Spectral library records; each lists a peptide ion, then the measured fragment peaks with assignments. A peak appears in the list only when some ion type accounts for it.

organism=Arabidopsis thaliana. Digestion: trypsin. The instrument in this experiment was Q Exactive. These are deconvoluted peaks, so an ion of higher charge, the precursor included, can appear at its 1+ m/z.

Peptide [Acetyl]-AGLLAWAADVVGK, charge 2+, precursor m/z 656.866
256.166 / 30 <a3>
284.160 / 100 <b3>
303.202 / 29 <y3>
397.245 / 53 <b4>
402.270 / 28 <y4>
468.283 / 60 <b5>
588.337 / 36 <y6>
916.490 / 50 <y9>
1029.578 / 38 <y10>
Assignment confidence: 99%